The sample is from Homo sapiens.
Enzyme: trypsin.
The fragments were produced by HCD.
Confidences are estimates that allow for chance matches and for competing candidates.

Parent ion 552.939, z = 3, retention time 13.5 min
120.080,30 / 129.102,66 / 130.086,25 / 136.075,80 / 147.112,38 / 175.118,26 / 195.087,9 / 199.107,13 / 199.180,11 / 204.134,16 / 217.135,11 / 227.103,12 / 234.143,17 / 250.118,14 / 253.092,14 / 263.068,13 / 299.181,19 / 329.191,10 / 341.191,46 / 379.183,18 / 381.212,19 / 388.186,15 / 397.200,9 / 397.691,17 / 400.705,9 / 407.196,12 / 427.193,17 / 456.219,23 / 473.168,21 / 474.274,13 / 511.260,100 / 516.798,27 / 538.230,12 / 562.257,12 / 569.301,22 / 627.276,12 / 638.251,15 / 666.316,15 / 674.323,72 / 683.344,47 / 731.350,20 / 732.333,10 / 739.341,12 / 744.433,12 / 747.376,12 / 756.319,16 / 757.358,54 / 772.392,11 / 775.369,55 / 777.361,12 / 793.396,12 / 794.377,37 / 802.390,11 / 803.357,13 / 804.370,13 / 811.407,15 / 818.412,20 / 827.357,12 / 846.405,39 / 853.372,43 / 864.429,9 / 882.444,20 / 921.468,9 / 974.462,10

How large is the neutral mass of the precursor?
Computed: 1655.795 Da. Method: (m/z − 1.00728) × 3.

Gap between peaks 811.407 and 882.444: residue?
They sit 71.037 apart, and that matches alanine (A) (residue mass 71.037).

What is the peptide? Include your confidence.
(carb)-VRPDYTAQNLDHGK
Conf.: 99%

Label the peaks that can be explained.
147.112 is y1, 204.134 is y2, 341.191 is y3, 456.219 is y4, 569.301 is y5, 683.344 is y6, 811.407 is y7, 882.444 is y8, 299.181 is b2, 511.260 is b4, 674.323 is b5, 775.369 is b6, 388.186 is b6^2, 846.405 is b7, 974.462 is b8, 129.102 is y1-18, 130.086 is y1-17, 666.316 is y6-17, 793.396 is y7-18, 794.377 is y7-17, 397.200 is y7-18^2, 397.691 is y7-17^2, 864.429 is y8-18, 757.358 is b6-18, 379.183 is b6-18^2, 747.376 is a6, 818.412 is a7, 195.087 is int HG, 253.092 is int DH, 136.075 is immonium Y